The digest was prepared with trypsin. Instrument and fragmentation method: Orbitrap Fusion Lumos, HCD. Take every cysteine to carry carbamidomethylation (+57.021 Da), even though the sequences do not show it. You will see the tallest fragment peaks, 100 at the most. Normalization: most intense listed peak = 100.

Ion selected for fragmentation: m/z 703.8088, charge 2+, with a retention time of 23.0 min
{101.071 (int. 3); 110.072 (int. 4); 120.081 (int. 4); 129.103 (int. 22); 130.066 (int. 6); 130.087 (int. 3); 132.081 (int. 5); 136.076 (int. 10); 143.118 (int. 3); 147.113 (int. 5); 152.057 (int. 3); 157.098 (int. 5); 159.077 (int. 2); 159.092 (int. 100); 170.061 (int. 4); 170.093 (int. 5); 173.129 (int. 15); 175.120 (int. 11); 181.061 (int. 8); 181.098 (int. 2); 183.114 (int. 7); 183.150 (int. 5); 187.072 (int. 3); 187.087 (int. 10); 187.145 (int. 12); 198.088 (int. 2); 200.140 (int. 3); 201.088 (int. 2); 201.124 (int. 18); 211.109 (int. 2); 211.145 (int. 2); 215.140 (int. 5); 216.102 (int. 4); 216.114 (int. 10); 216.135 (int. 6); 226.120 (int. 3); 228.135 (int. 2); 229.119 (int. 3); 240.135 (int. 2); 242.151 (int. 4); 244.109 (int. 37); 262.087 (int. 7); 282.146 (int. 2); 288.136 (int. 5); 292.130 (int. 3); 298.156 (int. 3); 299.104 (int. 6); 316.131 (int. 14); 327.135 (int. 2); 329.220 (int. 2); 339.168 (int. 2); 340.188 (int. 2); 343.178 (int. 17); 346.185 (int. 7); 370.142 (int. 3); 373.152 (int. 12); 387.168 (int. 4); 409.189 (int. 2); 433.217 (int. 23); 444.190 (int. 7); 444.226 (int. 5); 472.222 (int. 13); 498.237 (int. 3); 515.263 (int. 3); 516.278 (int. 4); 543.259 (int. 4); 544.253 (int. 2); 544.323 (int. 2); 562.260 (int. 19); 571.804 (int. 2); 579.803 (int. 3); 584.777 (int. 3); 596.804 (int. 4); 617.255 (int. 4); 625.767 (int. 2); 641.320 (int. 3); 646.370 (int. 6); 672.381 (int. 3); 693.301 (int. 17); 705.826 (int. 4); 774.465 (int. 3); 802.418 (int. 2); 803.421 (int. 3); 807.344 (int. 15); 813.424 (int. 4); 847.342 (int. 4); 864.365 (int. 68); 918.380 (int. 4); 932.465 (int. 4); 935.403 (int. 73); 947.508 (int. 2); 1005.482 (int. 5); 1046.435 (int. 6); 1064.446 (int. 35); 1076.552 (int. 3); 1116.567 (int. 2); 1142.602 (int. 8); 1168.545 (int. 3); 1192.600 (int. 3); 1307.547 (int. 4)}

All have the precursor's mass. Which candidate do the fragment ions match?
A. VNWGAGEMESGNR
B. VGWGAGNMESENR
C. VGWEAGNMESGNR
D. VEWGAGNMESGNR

Answer: C

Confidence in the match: 0.99
Fragment matches:
129.103: a2
157.098: b2
159.092: Imm-W
175.120: y1
201.088: internal-EA
216.114: internal-GW-CO
244.109: internal-GW
288.136: internal-WE-CO
316.131: internal-WE
343.178: b3
346.185: y3
373.152: internal-GWE
387.168: internal-WEA
433.217: y4
444.190: internal-GWEA
444.226: a4
472.222: b4
515.263: a5
543.259: b5
544.253: y5-H2O
562.260: y5
617.255: y11-NH3^2
625.767: y11^2
693.301: y6
807.344: y7
847.342: y8-NH3
864.365: y8
918.380: y9-NH3
935.403: y9
1046.435: y10-H2O
1064.446: y10
1307.547: y12
Likely also present: NM[Oxidation]PIEMQAAQVR [z=2] - b2 262.087, y5 544.323, y6 672.381, y7 803.421, y8 932.465, y10 1142.602